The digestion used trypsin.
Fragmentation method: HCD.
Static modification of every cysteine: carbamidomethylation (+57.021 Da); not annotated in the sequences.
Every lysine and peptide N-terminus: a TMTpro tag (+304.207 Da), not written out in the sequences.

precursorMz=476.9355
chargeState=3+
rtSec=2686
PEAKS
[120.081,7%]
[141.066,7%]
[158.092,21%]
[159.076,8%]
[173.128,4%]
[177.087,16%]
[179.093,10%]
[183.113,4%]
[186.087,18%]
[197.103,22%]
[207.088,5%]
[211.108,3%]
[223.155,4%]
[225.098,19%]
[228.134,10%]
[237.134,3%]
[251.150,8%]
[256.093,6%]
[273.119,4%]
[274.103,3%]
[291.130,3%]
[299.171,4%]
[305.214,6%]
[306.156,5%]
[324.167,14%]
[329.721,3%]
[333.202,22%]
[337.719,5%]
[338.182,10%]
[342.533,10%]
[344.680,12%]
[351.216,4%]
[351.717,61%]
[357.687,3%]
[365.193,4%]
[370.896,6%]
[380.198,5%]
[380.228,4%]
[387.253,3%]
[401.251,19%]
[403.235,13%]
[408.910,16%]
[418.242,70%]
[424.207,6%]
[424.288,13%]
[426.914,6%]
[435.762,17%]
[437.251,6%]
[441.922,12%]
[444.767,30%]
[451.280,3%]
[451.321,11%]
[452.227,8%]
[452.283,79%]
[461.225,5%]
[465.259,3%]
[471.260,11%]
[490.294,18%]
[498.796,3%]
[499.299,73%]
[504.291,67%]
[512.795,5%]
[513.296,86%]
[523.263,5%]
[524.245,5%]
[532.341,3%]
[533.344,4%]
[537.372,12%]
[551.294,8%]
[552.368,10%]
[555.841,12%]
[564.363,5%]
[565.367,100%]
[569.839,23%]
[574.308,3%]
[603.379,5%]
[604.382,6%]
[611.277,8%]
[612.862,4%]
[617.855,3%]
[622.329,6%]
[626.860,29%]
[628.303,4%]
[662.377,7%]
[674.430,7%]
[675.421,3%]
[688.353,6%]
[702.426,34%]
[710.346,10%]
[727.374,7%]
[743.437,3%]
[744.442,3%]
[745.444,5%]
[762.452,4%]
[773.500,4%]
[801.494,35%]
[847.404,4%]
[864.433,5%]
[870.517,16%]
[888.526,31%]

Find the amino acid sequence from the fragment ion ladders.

A precursor at m/z 476.9355 with charge 3+ means a neutral mass of 1427.785 Da.

y series, reading in from the C-terminus, initial value water plus a proton (19.018):
y2 177.087: +158.069 = a gap that may be A + S, or G + T (this step gives no order)
y3 291.130: +114.043 = N
y ion 628.303: +337.173 = residues not identified by this step
y ion 727.374: +99.071 = V
y ion 864.433: +137.059 = H
Mass difference, last y ion to MH+: 564.36 = a gap that may be F + L/I, after taking off the terminal +304.21 (this step gives no order)

b ions in order from the N-terminus, measured from a proton (1.007):
b1 452.283: +451.276 = F with the terminal +304.21
b2 565.367: +113.084 = L/I
b3 702.426: +137.059 = H
b4 801.494: +99.068 = V
b5 888.526: +87.032 = S

Across the two ladders, b 888.526 to the complement of y 291.130: 250.14 = a gap that may be H + L/I (this step gives no order)

The steps fix FLHVS[250.14 Da]N[158.069 Da], where a mass stands for residues that they leave open. L = Leu or Ile.

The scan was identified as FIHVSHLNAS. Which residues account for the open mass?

250.14 Da is HL, whose residues add up to 250.143.
158.069 Da is AS, whose residues add up to 158.069.
Peptide mass: 1427.785 Da (calculated).

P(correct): 99%
Annotation: imm(F) = 120.081 | internal NA-CO = 158.092 | y2-H2O = 159.076 | y2 = 177.087 | internal NA = 186.087 | internal SH-CO = 197.103 | internal SH-H2O = 207.088 | internal IH-CO = 223.155 | internal SH = 225.098 | internal LN = 228.134 | internal HV = 237.134 | internal IH = 251.150 | y3-H2O = 273.119 | y3-NH3 = 274.103 | y3 = 291.130 | internal LNA = 299.171 | cleaved tag = 305.214 | internal HVS-H2O = 306.156 | internal HVS = 324.167 | internal SHL = 338.182 | b3++ = 351.717 | internal HLN = 365.193 | b4++ = 401.251 | y8-NH3++ = 424.207 | a1 = 424.288 | b5-H2O++ = 435.762 | internal IHVS = 437.251 | b5++ = 444.767 | internal SHLN = 452.227 | b1 = 452.283 | internal HVSH = 461.225 | precursor-NH3+++ = 471.260 | b6-H2O++ = 504.291 | b6++ = 513.296 | y5-H2O = 523.263 | y5-NH3 = 524.245 | a2 = 537.372 | b2 = 565.367 | b7++ = 569.839 | y6-NH3 = 611.277 | b8-H2O++ = 617.855 | b8++ = 626.860 | y6 = 628.303 | b9++ = 662.377 | a3 = 674.430 | b3 = 702.426 | y7-NH3 = 710.346 | y7 = 727.374 | a4 = 773.500 | b4 = 801.494 | y8-NH3 = 847.404 | y8 = 864.433 | b5-H2O = 870.517 | b5 = 888.526